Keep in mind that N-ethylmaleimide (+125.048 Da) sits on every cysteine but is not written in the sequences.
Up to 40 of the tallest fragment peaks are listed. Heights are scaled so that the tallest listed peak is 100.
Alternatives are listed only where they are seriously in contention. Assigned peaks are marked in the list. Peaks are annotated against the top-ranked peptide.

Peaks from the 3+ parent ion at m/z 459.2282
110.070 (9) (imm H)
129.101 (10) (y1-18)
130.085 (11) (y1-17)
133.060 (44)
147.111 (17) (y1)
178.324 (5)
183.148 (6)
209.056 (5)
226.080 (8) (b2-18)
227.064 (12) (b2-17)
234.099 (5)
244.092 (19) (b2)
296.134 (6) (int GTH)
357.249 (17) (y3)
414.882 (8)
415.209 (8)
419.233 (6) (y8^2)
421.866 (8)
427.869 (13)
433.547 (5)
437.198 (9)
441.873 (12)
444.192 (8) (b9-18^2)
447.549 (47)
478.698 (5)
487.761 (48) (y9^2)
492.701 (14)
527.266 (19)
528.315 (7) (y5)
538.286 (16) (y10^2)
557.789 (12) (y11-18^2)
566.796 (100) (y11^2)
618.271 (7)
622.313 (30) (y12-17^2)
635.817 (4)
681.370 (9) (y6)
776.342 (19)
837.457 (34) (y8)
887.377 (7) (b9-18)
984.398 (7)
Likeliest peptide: DQGTHGVH(+15.99)GNPLK (very likely)
Chemical formula: C57H90N20O20; Monoisotopic mass: 1374.6640 Da; Intensity explained: 61%; Bond coverage: 8 of 12

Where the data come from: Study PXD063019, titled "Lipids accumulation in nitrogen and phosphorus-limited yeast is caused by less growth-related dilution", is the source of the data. Organisms in this study: Yarrowia lipolytica and Rhodotorula toruloides. The sample: strain: IFO0880; material: cells; method: label-free data-dependent acquisition, Orbitrap Fusion Lumos. Digestion enzyme: trypsin. Fragmentation used: HCD.